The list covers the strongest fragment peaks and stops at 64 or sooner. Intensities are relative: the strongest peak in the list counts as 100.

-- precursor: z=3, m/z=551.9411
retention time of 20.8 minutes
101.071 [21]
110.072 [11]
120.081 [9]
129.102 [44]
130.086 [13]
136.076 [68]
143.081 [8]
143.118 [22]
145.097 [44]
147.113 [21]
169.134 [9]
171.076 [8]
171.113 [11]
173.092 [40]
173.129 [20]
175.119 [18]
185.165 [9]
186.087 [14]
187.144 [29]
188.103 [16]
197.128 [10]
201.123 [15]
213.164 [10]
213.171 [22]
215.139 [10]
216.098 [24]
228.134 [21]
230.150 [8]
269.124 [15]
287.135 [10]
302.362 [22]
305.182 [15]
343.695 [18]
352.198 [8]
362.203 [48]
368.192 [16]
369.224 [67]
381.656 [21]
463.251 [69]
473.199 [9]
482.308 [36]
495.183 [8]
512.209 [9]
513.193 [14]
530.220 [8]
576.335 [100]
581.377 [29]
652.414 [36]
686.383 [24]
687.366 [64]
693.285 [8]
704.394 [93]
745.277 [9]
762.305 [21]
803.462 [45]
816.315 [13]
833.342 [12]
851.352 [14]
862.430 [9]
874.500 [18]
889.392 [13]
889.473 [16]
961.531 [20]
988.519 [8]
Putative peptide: TAANDGYSAVQLTGGTK
Match confidence: 0.98
Calculated monoisotopic mass: 1652.8006 Da | Error: +0.5 ppm | Intensity explained: 68% | Backbone bonds with an ion: 12 of 16 | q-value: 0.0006
Annotated peaks: imm Q at 101.071 | y_1-H2O+ at 129.102 | y_1-NH3+ at 130.086 | imm Y at 136.076 | internal AA at 143.081 | internal AV-CO at 143.118 | a_2+ at 145.097 | y_1+ at 147.113 | internal AV at 171.113 | b_2+ at 173.092 | internal AN at 186.087 | internal LT-CO at 187.144 | internal LT-H2O at 197.128 | internal LT at 215.139 | internal TGG at 216.098 | internal VQ at 228.134 | y_2-H2O+ at 230.150 | y_3+ at 305.182 | y_7-H2O++ at 343.695 | y_4+ at 362.203 | y_5+ at 463.251 | b_5+ at 473.199 | b_6-H2O+ at 512.209 | b_6-NH3+ at 513.193 | b_6+ at 530.220 | y_6+ at 576.335 | y_7-H2O+ at 686.383 | y_7-NH3+ at 687.366 | b_7+ at 693.285 | y_7+ at 704.394 | b_8-H2O+ at 762.305 | y_8+ at 803.462 | b_9-H2O+ at 833.342 | b_9+ at 851.352 | y_9+ at 874.500 | y_10+ at 961.531

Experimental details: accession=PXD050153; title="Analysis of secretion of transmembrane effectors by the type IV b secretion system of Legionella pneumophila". This sample is of Legionella pneumophila origin. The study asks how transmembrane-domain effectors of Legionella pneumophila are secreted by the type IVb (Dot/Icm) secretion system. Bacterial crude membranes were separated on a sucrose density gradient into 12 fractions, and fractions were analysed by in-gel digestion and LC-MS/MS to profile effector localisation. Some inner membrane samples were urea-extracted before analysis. Digestion: trypsin. Mass spectrometer: Q Exactive. Fragmentation method: HCD.